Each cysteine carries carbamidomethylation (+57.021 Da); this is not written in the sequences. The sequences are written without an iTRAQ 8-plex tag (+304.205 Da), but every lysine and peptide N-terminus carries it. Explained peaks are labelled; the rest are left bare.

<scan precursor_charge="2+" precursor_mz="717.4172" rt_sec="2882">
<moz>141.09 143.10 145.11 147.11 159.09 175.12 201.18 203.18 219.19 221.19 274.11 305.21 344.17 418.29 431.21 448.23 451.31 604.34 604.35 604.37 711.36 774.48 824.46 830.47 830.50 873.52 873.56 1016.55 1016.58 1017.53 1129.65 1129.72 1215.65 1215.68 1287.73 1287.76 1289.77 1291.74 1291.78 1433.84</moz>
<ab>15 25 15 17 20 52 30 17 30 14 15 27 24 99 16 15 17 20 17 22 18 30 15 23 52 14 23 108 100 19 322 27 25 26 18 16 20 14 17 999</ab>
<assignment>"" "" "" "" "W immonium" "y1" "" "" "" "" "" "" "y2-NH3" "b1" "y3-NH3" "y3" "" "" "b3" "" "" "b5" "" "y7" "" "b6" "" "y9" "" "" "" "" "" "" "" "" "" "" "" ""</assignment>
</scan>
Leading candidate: LGELGVLSWR [secure]
PTMs: only the fixed ones | Elemental formula: C59[13C]7H108N17[15N]O17 | Backbone bonds with an ion: 6 of 9 | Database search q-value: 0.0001 | Residues whose order the peaks leave open: G2-E3, L4-G5, S8-W9

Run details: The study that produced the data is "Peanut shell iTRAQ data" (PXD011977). Organism of origin: Arachis hypogaea. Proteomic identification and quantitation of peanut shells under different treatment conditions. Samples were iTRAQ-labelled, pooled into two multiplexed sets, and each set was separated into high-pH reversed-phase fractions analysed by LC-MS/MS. Recorded for this sample: run type: fraction series; material: shell; extract: high-pH reversed-phase peptide fraction; itraq channels: mixed treatment conditions. Proteolysis was carried out with trypsin. Note that the instrument was TripleTOF 5600.